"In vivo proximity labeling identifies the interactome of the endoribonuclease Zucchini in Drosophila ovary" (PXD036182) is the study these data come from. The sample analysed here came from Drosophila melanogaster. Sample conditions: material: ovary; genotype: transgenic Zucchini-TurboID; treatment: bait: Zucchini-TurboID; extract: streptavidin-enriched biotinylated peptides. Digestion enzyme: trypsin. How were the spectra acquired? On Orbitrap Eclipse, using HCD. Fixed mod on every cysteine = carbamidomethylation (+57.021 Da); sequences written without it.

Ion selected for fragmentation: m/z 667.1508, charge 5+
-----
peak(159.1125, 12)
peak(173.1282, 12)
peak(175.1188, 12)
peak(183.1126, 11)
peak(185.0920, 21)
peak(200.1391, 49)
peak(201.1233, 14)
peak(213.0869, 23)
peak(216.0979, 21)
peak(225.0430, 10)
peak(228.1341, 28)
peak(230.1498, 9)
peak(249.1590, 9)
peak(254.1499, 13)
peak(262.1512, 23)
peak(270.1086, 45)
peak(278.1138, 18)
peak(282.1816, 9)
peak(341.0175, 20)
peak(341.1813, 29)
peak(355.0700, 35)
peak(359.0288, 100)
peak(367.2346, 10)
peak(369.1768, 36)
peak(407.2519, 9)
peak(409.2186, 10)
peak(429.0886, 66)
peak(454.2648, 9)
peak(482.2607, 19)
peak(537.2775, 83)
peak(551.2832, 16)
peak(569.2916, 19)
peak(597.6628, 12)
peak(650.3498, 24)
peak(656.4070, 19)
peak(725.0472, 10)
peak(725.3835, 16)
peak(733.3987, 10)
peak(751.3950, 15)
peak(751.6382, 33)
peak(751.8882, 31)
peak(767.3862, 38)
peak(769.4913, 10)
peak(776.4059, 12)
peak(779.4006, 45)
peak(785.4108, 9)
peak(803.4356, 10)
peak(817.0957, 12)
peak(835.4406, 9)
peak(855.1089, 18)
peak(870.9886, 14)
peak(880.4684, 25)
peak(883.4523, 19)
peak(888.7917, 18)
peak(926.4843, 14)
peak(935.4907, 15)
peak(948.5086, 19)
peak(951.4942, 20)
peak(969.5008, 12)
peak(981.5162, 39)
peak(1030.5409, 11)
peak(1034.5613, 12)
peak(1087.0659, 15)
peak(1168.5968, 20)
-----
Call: DPGVISVTNIYNYYKKFGYKTLVMGASFR
Match confidence: 0.99
Modified residues: none
Monoisotopic mass: 3330.7111 Da
Intensity explained: 61%
Backbone bonds with an ion: 17 of 28
Source protein: Probable transaldolase (Taldo, Q9W1G0)
Protein positions: 211-239
Species: Drosophila melanogaster
Precursor neutral mass: 3330.718 Da
Residues whose order the peaks leave open: D1-P2, V7-T8, N12-Y13, Y14-K20, V23-M24, S27-F28
Peak identities: 537.2775 y5; 200.1391 int(NI-CO); 779.4006 y19+++; 270.1086 b3; 981.5162 y9; 767.3862 y7; 369.1768 b4; 341.1813 a4; 228.1341 int(NI); 880.4684 y8; 650.3498 b7-H2O; 213.0869 b2; 216.0979 int(TN); 185.0920 a2; 1168.5968 y19++; 951.4942 b25+++; 569.2916 b6; 883.4523 b9; 482.2607 b5; 948.5086 y16++; 278.1138 int(YN); 855.1089 y21+++; 551.2832 b6-H2O; 725.3835 y18+++ 13C; 751.3950 b8-H2O; 1087.0659 y18++; 201.1233 int(IS); 254.1499 int(PGV); 817.0957 y20+++; 175.1188 y1; 173.1282 int(IS-CO); 183.1126 int(IS-H2O); 409.2186 y3; 367.2346 int(PGVI); 725.0472 y18+++; 454.2648 a5; 230.1498 int(KT)